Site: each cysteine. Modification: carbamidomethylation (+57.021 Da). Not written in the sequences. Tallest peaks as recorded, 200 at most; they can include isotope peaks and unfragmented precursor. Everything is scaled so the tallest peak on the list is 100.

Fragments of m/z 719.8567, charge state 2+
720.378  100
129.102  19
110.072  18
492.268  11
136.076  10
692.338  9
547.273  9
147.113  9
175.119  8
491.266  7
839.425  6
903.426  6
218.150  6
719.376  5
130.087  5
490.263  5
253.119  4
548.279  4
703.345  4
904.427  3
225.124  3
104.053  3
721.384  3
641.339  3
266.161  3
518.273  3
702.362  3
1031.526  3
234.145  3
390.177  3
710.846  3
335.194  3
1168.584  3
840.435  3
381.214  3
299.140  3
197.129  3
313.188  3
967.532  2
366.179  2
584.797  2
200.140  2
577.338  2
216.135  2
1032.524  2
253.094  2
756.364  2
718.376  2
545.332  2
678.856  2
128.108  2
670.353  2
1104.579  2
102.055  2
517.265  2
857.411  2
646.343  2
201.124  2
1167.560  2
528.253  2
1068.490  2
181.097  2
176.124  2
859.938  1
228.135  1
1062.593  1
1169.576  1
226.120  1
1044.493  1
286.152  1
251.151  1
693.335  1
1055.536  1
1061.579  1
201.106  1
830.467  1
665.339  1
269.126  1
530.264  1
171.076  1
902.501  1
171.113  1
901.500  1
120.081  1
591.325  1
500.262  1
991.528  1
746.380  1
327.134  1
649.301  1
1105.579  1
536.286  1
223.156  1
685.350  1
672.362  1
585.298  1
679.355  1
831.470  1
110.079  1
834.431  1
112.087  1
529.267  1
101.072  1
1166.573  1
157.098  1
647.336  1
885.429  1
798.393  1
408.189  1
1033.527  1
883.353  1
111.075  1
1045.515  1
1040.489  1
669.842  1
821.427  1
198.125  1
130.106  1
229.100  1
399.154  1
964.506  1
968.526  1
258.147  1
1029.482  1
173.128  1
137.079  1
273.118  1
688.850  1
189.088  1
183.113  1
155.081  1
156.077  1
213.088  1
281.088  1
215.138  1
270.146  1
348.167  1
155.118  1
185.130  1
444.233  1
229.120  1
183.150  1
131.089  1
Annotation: 104.053 imm(M), 110.072 imm(H), 111.075 imm(H) 13C, 120.081 imm(F), 128.108 a1, 129.102 y1-18, 130.087 y1-17, 130.106 y1-18 13C, 131.089 y1-17 13C, 136.076 imm(Y), 137.079 imm(Y) 13C, 147.113 y1, 200.140 y2-18, 201.124 y2-17, 218.150 y2, 253.119 b2-18, 381.214 y3, 390.177 b3-18, 408.189 b3, 518.273 b4-18, 528.253 y4, 536.286 b4, 577.338 y5-64, 584.797 y9^2, 585.298 y9^2 13C, 641.339 y5, 665.339 b5-18, 710.846 parent-18^2, 756.364 y6, 885.429 y7-18, 903.426 y7, 904.427 y7 13C, 967.532 y8-64, 1031.526 y8, 1032.524 y8 13C, 1033.527 y8 13C2, 1040.489 b8-18, 1168.584 y9
Sequence: (ac)-LDHKFDLM(ox)YAK
Match confidence: favoured
Other possibilities: none in contention
Measured neutral mass: 1437.699 Da

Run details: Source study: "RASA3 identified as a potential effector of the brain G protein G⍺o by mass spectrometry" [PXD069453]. The sample was prepared from Mus musculus. Experimental condition: material: whole brain lysate immunoprecipitate; treatment: anti-Gαo IP, GTPγS; dose: 100 µM nucleotide; extract: gel plug in-gel tryptic digest. Proteins were proteolysed with trypsin. MS used: Q Exactive Plus.